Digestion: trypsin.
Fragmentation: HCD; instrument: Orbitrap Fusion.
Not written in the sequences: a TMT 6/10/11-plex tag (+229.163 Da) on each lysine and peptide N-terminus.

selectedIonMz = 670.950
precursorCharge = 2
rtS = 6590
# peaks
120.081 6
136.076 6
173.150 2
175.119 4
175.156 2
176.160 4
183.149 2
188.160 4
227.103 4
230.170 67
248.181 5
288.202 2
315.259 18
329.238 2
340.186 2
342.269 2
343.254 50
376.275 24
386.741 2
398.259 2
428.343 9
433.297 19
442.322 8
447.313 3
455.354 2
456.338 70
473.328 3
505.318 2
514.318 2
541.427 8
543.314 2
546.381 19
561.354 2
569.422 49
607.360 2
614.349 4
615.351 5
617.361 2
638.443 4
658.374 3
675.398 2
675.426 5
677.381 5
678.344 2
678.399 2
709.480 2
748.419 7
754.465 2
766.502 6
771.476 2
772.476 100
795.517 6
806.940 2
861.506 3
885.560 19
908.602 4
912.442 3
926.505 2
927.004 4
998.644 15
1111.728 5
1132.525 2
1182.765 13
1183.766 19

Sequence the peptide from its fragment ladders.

Precursor record: m/z 670.950 | charge 2+ | neutral mass 1339.885 Da.

y series, read from the C-terminus, starting from water plus a proton (19.018):
y1 376.275: +357.257 = K(+229.16)
y2 433.297: +57.022 = G
y3 546.381: +113.084 = L/I
y4 675.426: +129.045 = E
y5 772.476: +97.050 = P
y6 885.560: +113.084 = L/I
y7 998.644: +113.084 = L/I
What is left from the last y ion to MH+: 342.25 = L/I with the terminal +229.16

b ladder, starting at 1.007 for a proton, read from the N-terminus:
b1 343.254: +342.247 = L/I with the terminal +229.16
b2 456.338: +113.084 = L/I
b3 569.422: +113.084 = L/I
b5 795.517: +226.095 = a gap (could be E + P, in either order)
b6 908.602: +113.085 = L/I
MH+ - H2O - last b ion: 414.28 = a gap (could be G + K(+229.16), in either order)

Peptide match LLLPELGK; calc. mass 1339.884 Da. Telling L from I takes more than these masses.

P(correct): 0.99
Fragment matches: 227.103 is int(PE), 230.170 is whole tag, 315.259 is a1, 340.186 is int(LPE), 343.254 is b1, 376.275 is y1, 386.741 is y5^2, 428.343 is a2, 433.297 is y2, 456.338 is b2, 541.427 is a3, 546.381 is y3, 569.422 is b3, 675.426 is y4, 754.465 is y5-H2O, 772.476 is y5, 795.517 is b5, 885.560 is y6, 908.602 is b6, 998.644 is y7